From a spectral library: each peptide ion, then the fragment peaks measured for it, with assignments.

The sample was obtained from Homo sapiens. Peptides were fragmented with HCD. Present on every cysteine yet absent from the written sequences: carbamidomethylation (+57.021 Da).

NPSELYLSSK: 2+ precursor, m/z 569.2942
110.07	5	?
125.07	7	?
129.10	33	y1-H2O
130.09	16	y1-NH3
136.08	21	imm(Y)
147.11	26	y1
157.10	12	int PS-CO
167.08	9	int PS-H2O
171.15	22	?
184.11	16	a2
185.09	15	int PS
189.09	7	int SE-CO
195.08	50	b2-NH3
201.12	7	int LS
212.10	26	b2
216.13	14	y2-H2O
217.08	12	int SE
234.15	34	y2
240.10	9	?
243.13	6	int EL
247.07	5	?
249.16	14	int LY-CO
263.11	6	?
264.10	30	?
265.08	42	?
268.13	8	?
277.16	15	int LY
281.13	9	b3-H2O
282.11	18	b3-NH3
296.12	11	int PSE-H2O
303.17	10	y3-H2O
312.16	8	int SEL-H2O
314.13	9	int PSE
321.18	100	y3
324.12	12	?
330.17	13	int SEL
352.11	11	?
364.19	5	int YLS
388.19	7	int ELY-H2O
393.14	5	?
406.20	7	int ELY
411.15	8	b4-NH3
416.25	12	y4-H2O
427.22	5	int PSEL
434.26	62	y4
437.20	12	?
465.20	26	?
475.22	6	?
493.23	6	int SELY
507.21	5	?
512.27	12	y9 2+
524.24	7	b5-NH3
543.27	5	?
552.27	12	?
558.77	10	?
579.32	6	y5-H2O
588.30	5	?
597.33	77	y5
670.27	6	?
710.41	44	y6
821.44	14	y7-H2O
839.45	28	y7
908.47	10	y8-H2O
926.48	42	y8
Probability correct: 99%

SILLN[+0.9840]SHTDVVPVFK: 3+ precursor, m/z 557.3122
102.06	2	?
110.07	12	imm(H)
120.08	41	imm(F)
128.11	9	?
129.10	15	y1-H2O
130.09	10	y1-NH3
136.08	5	?
147.11	19	y1
169.13	4	?
171.11	4	?
173.13	100	a2
185.16	23	?
197.13	6	y3 2+
199.18	9	int IL-CO
201.12	27	b2
213.16	7	?
225.10	4	int SH
227.18	4	int IL
251.15	2	?
260.20	5	?
270.18	4	?
276.13	3	?
276.17	3	y2-H2O
294.18	23	y2
314.21	6	b3
340.13	2	int N[+0.9840]SH
441.17	3	int N[+0.9840]SHT
453.21	3	int LN[+0.9840]SH
490.30	26	y4
490.78	3	?
521.29	9	y9 2+
564.80	6	y10 2+
567.28	2	?
585.29	5	?
589.37	2	y5
592.31	5	?
602.35	3	?
613.31	6	y11-H2O 2+
622.32	18	y11 2+
625.40	3	?
655.27	4	?
665.34	3	?
665.84	4	?
669.86	2	y12-H2O 2+
678.86	11	y12 2+
688.44	3	y6
729.37	5	?
735.40	14	y13 2+
739.41	3	?
740.39	4	?
754.34	7	?
803.46	4	y7
810.44	4	?
837.48	3	?
867.42	4	?
881.43	4	?
904.52	7	y8
905.51	4	?
980.52	11	?
1095.58	3	?
1096.57	3	?
1176.61	2	?
1182.60	5	?
1243.62	4	?
Probability correct: 99%

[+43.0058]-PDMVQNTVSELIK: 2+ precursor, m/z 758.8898
102.05	11	imm(E)
110.07	9	?
120.08	9	?
129.10	24	y1-H2O
130.09	16	y1-NH3
136.08	36	?
147.06	14	?
147.11	38	y1
159.08	19	?
171.08	9	?
175.12	14	?
185.09	18	?
201.12	6	?
213.09	34	?
217.08	7	?
227.18	7	?
228.13	6	?
246.13	14	?
255.17	7	?
260.20	16	y2
272.17	17	?
274.12	7	?
290.08	16	?
302.10	6	?
307.68	53	?
322.14	11	?
327.13	5	?
330.17	10	int SEL
359.14	21	a3
373.28	17	y3
387.13	100	b3
389.15	6	?
403.23	7	?
406.17	6	?
415.18	7	?
426.20	8	?
440.20	8	?
458.21	10	a4
480.24	12	?
486.20	19	b4
502.33	7	y4
503.23	7	?
504.28	8	?
508.75	13	?
509.25	16	?
529.31	6	?
556.27	6	?
589.36	28	y5
591.31	7	?
600.34	7	?
614.26	8	b5
614.35	16	?
641.29	7	?
688.42	11	y6
714.38	6	?
789.47	11	y7
824.38	6	?
903.52	15	y8
931.53	5	?
933.53	7	?
1014.55	13	y9-NH3
1031.57	24	y9
1130.64	10	y10
1244.54	7	?
Probability correct: 99%

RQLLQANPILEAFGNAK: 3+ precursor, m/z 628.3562
101.07	13	imm(Q)
110.07	6	?
120.08	29	imm(F)
122.08	4	?
129.07	4	?
129.10	26	y1-H2O
130.09	7	y1-NH3
136.08	11	?
141.07	5	?
147.11	18	y1
155.08	5	?
157.13	3	?
171.08	4	?
173.13	4	?
183.15	47	int PI-CO
185.16	4	?
186.09	10	int AN
201.12	5	y2-NH3
211.14	20	int PI
215.14	5	int LE-CO
218.15	4	y2
243.13	5	int LE
297.12	3	?
319.14	5	int FGN
320.20	15	b5 2+
324.23	4	int PIL
355.72	5	b6 2+
377.30	3	?
377.98	3	?
389.21	20	y4
390.23	15	?
398.25	19	b3
412.74	21	b7 2+
452.76	4	b8-NH3 2+
461.27	14	b8 2+
495.30	4	?
509.29	5	?
511.33	30	b4
513.81	4	?
528.36	5	?
530.30	7	y10 2+
536.28	24	y5
607.32	29	y6
608.32	5	?
617.67	4	?
639.39	29	b5
650.99	3	?
682.44	4	a6
696.87	5	?
710.43	27	b6
717.87	3	?
736.36	32	y7
745.41	6	?
756.32	4	?
768.40	4	?
796.47	11	?
807.43	4	?
824.33	3	?
824.47	100	b7
849.44	73	y8
869.41	11	?
943.48	4	?
962.53	5	y9
1059.58	25	y10
Probability correct: 99%

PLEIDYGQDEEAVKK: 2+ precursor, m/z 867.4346
120.08	10	?
129.10	29	y1-H2O
130.09	9	y1-NH3
136.08	11	imm(Y)
147.11	14	y1
175.12	5	?
183.15	60	a2
197.13	3	?
211.14	55	b2
215.14	13	int LE-CO
243.14	14	int LE
257.20	10	y2-H2O
275.21	26	y2
312.19	5	a3
327.17	10	?
340.15	5	?
340.19	100	b3
358.17	3	?
374.28	5	y3
425.28	12	a4
426.12	4	?
428.12	4	?
445.32	14	y4
447.26	3	?
453.27	19	b4
550.30	11	b5-H2O
568.30	37	b5
574.36	5	y5
583.79	3	y10 2+
682.36	9	?
690.36	14	?
703.39	15	y6
729.31	4	?
731.37	12	b6
753.37	16	y13-H2O 2+
762.37	13	y13 2+
777.39	13	?
778.41	4	?
785.23	26	?
787.39	10	?
818.43	12	y7
818.92	11	y14 2+
819.41	4	?
858.42	6	precursor-H2O 2+
858.94	5	?
890.48	5	?
916.45	4	b8
941.03	4	?
941.52	12	?
946.50	6	y8
985.32	4	?
1003.51	53	y9
1031.47	4	b9
1072.35	4	?
1090.35	16	?
1166.57	42	y10
1281.59	65	y11
1360.61	11	b12
1394.68	36	y12
1408.48	5	?
1460.70	5	?
1506.72	4	?
1523.71	25	y13
1524.75	14	?
Probability correct: 99%